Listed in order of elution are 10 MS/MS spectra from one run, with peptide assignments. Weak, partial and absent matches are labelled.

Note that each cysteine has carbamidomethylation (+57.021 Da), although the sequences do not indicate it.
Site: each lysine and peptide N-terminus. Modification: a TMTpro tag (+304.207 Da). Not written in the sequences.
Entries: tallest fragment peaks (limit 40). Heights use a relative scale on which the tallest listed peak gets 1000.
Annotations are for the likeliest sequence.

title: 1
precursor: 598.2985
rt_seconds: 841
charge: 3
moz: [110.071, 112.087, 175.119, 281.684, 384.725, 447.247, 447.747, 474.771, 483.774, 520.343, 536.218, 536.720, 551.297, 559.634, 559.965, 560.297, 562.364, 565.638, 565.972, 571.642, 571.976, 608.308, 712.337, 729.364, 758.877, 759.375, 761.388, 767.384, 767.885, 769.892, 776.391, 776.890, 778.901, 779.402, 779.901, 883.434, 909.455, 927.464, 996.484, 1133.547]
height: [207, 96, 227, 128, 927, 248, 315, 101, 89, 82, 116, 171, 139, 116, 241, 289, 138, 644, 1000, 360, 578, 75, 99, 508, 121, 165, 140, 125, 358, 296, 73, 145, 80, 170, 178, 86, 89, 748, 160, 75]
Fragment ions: 175.12 -> y1; 729.36 -> y6; 927.46 -> y8; 562.36 -> b2; 281.68 -> b2²⁺; 712.34 -> y6-NH3; 909.46 -> y8-H2O; 996.48 -> y9-H3PO4; 1133.55 -> y10-H3PO4; 384.73 -> b4-H3PO4²⁺; 483.77 -> b6-H3PO4²⁺; 565.64 -> precursor-H3PO4³⁺; 110.07 -> H immonium; 112.09 -> R-NH3 immonium; 565.97 -> precursor-H3PO4³⁺ 13C
Peptide: TRHS(+79.97)PTPQQSNR (fairly confident, 90%)
Formula: C64[13C]7H119N24[15N]2O26P; Mass error: +1.9 ppm

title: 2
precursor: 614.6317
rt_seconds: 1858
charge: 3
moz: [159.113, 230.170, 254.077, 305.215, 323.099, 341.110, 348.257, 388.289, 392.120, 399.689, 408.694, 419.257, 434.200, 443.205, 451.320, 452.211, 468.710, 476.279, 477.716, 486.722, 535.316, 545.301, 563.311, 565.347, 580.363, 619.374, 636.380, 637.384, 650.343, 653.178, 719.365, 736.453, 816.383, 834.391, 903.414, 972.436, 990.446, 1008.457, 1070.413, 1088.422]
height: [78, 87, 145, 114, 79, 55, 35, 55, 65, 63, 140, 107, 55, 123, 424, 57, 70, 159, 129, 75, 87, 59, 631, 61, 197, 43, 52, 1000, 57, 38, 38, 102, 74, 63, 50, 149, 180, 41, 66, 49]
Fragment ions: 451.32 -> y1; 580.36 -> y2; 637.38 -> y3; 736.45 -> y4; 419.26 -> b1; 476.28 -> b2; 563.31 -> b3; 650.34 -> b4; 619.37 -> y3-H2O; 545.30 -> b3-H2O; 719.37 -> b5-H3PO4; 834.39 -> b6-H3PO4; 1008.46 -> b8-H3PO4; 1088.42 -> b8-H2O; 535.32 -> a3; 305.22 -> intact tag
Peptide: NGSSS(+79.97)DSSVGEK (leaning, 70%); or NGSSSDS(+79.97)SVGEK (doubtful, 15%); or NGSSSDSS(+79.97)VGEK (doubtful, 10%)
Positional isomers that this scan does not fully resolve.

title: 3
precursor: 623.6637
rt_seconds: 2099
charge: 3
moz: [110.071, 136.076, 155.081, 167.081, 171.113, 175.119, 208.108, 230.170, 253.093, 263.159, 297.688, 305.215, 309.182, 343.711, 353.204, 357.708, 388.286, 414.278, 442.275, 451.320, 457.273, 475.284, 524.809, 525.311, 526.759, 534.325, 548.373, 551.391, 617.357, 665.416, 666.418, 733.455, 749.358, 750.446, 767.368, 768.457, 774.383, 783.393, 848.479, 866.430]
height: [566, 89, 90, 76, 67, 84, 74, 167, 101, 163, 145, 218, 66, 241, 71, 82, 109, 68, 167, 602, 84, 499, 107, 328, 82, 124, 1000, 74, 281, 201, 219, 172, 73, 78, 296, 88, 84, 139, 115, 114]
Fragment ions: 451.32 -> y1; 548.37 -> y2; 733.46 -> y4; 848.48 -> y5; 783.39 -> b4; 475.28 -> b2-H3PO4; 866.43 -> b5-H2O; 253.09 -> internal HD; 110.07 -> H immonium; 305.22 -> intact tag
Peptide: ST(+79.97)PLTHDGQPK (fairly confident, 85%); or S(+79.97)TPLTHDGQPK (doubtful, 15%)
Positional isomers that this scan does not fully resolve.
Formula: C66[13C]14H132N17[15N]4O27P; Mass error: +0.1 ppm

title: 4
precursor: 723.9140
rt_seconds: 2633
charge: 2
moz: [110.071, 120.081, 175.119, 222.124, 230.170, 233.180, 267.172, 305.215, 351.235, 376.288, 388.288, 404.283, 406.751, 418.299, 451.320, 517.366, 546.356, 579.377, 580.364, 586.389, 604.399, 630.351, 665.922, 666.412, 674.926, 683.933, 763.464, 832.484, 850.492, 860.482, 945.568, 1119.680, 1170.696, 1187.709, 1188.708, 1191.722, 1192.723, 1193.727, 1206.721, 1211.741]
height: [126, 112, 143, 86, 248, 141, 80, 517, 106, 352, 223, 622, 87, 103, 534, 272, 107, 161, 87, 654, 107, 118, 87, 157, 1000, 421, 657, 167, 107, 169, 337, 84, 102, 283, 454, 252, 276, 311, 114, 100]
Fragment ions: 451.32 -> y1; 579.38 -> y2; 666.41 -> y3; 763.46 -> y4; 404.28 -> b1; 517.37 -> b2; 832.48 -> y5-H3PO4; 945.57 -> y6-H3PO4; 586.39 -> b3-H3PO4; 376.29 -> a1; 674.93 -> precursor-H3PO4²⁺; 305.22 -> intact tag
Peptide: VIS(+79.97)PSQK (confident, 99%)
Formula: C49[13C]14H110N11[15N]4O20P; Mass error: -0.4 ppm

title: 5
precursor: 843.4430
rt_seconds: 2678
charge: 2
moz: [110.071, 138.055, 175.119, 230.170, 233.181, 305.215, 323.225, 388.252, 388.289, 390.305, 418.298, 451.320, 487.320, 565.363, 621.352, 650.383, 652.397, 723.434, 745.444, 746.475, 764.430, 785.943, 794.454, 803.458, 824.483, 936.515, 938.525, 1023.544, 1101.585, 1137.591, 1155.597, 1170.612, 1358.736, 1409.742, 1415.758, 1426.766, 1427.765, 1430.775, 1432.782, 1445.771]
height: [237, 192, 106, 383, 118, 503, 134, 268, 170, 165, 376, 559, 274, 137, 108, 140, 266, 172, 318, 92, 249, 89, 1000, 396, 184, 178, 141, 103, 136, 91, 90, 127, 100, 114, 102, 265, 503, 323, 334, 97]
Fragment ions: 451.32 -> y1; 565.36 -> y2; 652.40 -> y3; 723.43 -> y4; 824.48 -> y5; 938.53 -> y6; 1101.59 -> y7; 418.30 -> b1; 1170.61 -> y8-H3PO4; 487.32 -> b2-H3PO4; 650.38 -> b3-H3PO4; 764.43 -> b4-H3PO4; 936.52 -> b6-H3PO4; 1023.54 -> b7-H3PO4; 1137.59 -> b8-H3PO4; 390.31 -> a1; 794.45 -> precursor-H3PO4²⁺; 305.22 -> intact tag
Peptide: LS(+79.97)YNTASNK (confident, 99%)
Formula: C58[13C]14H119N14[15N]4O25P; Mass error: +1.9 ppm

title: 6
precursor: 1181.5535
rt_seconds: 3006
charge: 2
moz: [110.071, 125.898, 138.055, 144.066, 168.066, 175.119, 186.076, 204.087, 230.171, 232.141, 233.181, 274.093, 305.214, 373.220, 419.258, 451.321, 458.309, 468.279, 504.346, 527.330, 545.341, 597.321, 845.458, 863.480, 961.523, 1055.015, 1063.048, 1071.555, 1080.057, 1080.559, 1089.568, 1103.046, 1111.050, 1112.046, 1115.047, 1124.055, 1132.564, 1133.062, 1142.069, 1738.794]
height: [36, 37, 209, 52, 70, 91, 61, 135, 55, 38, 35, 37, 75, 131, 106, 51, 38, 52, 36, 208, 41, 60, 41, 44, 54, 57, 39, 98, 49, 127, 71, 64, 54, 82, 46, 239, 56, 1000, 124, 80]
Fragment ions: 175.12 -> y1; 232.14 -> y2; 458.31 -> y4; 468.28 -> b1; 597.32 -> b2; 527.33 -> y5-H3PO4; 961.52 -> y8-H3PO4; 1132.56 -> precursor-H3PO4²⁺; 305.21 -> intact tag
Peptide: YETSSTSAGDRYDS(+79.97)LLGR (tentative, 50%); or YETSS(+79.97)TSAGDRYDSLLGR (doubtful, 10%); or YETS(+79.97)STSAGDRYDSLLGR (doubtful, 10%); or YETSSTS(+79.97)AGDRYDSLLGR (doubtful, 10%)
Positional isomers that this scan does not fully resolve.

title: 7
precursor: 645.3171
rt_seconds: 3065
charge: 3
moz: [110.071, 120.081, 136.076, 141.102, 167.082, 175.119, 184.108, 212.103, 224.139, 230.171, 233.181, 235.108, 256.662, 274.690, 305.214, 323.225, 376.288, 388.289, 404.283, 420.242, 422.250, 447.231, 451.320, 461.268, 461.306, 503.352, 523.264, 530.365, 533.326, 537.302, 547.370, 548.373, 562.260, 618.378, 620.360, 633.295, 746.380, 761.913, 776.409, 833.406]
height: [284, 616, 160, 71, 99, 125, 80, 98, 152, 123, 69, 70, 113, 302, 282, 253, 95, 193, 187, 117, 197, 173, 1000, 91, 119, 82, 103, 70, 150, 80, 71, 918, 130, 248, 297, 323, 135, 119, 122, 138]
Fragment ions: 175.12 -> y1; 447.23 -> y4; 562.26 -> y5; 633.30 -> y6; 746.38 -> y7; 833.41 -> y8; 420.24 -> b1; 533.33 -> b2; 620.36 -> b3; 776.41 -> b5-H3PO4; 305.21 -> intact tag
Peptide: DISS(+79.97)SLNSLADSNAR (tentative, 45%); or DISSS(+79.97)LNSLADSNAR (tentative, 40%)
Positional isomers that this scan does not fully resolve.

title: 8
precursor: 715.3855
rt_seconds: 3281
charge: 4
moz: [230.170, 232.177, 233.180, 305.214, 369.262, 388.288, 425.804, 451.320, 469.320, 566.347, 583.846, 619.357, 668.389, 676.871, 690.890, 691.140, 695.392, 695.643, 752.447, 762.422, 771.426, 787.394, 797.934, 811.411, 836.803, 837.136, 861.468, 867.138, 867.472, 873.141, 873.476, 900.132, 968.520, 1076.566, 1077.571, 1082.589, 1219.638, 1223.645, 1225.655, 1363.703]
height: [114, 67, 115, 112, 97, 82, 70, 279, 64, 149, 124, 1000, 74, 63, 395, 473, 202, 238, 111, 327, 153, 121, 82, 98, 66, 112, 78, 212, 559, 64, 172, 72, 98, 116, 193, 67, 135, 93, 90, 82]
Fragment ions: 451.32 -> y1; 566.35 -> y2; 752.45 -> y4; 968.52 -> y6; 619.36 -> y8²⁺; 676.87 -> y9²⁺; 797.93 -> y11²⁺; 369.26 -> b1²⁺; 425.80 -> b2²⁺; 469.32 -> b3²⁺; 811.41 -> b8²⁺; 583.85 -> b5-H3PO4²⁺; 762.42 -> b8-H3PO4²⁺; 690.89 -> precursor-H3PO4⁴⁺; 305.21 -> intact tag; 691.14 -> precursor-H3PO4⁴⁺ 13C
Peptide: KLSCS(+79.97)LEDLRSESVDK (fairly confident, 95%)
Formula: C100[13C]21H208N25[15N]6O42PS; Mass error: +1.8 ppm

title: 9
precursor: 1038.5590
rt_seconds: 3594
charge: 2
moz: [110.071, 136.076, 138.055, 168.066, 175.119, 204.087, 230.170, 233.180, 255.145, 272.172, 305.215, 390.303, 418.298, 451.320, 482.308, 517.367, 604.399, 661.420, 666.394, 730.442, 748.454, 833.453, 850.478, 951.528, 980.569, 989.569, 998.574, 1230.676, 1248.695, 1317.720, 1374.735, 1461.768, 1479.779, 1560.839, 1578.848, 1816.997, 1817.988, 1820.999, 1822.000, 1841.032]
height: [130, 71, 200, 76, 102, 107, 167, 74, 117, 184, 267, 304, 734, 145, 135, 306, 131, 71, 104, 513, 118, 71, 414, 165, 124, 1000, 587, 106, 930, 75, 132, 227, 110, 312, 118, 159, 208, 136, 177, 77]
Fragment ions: 175.12 -> y1; 272.17 -> y2; 482.31 -> y4; 666.39 -> y6; 850.48 -> y8; 951.53 -> y9; 1248.70 -> y12; 418.30 -> b1; 517.37 -> b2; 604.40 -> b3; 661.42 -> b4; 255.15 -> y2-NH3; 833.45 -> y8-NH3; 1230.68 -> y12-H2O; 1317.72 -> y13-H3PO4; 1374.74 -> y14-H3PO4; 1461.77 -> y15-H3PO4; 1560.84 -> y16-H3PO4; 730.44 -> b5-H3PO4; 390.30 -> a1; 989.57 -> precursor-H3PO4²⁺; 305.22 -> intact tag
Peptide: IVSGS(+79.97)PISTPSPSPLPR (leaning, 75%); or IVSGSPIS(+79.97)TPSPSPLPR (doubtful, 20%)
Positional isomers that this scan does not fully resolve.

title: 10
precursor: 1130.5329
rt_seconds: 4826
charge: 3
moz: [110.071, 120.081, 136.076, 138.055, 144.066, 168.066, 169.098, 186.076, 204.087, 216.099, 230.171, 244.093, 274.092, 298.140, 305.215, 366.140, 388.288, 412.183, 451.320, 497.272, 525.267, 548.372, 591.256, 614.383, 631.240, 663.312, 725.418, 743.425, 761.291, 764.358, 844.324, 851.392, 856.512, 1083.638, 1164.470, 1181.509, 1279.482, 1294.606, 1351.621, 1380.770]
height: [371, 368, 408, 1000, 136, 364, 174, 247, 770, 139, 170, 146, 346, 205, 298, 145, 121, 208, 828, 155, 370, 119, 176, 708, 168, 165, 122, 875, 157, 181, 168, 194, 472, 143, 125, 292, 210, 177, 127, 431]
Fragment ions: 451.32 -> y1; 614.38 -> y2; 743.43 -> y3; 856.51 -> y4; 1083.64 -> y6; 1380.77 -> y9; 761.29 -> b3; 1164.47 -> b7; 1279.48 -> b8; 725.42 -> y3-H2O; 663.31 -> b3-H3PO4; 764.36 -> b4-H3PO4; 844.32 -> b4-H2O; 851.39 -> b5-H3PO4; 1181.51 -> b8-H3PO4; 1294.61 -> b9-H3PO4; 1351.62 -> b10-H3PO4; 169.10 -> internal PA; 216.10 -> internal SQ; 244.09 -> internal QD; 298.14 -> internal PAE; 412.18 -> internal PAEN; 525.27 -> internal PAENL; 120.08 -> F immonium; 136.08 -> Y immonium; 305.22 -> intact tag
Peptide: S(+79.97)CETSSQDLGFSYYPAENLIEYK (confident, 99%)
Formula: C135[13C]14H224N29[15N]4O52PS; Mass error: +1.8 ppm

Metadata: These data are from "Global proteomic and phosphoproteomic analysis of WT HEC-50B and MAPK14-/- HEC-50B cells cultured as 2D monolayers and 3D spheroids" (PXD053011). Species of origin: Homo sapiens. Sample conditions: strain: HEC-50B; material: cells; time: 12 days culture; extract: phosphopeptides (Fe-NTA enrichment); mixed conditions: wild type and MAPK14 knockout, 2D monolayer and 3D spheroid; fraction: 2. Cleavage enzyme: trypsin. MS instrument: Orbitrap Exploris 480 | fragmentation: HCD.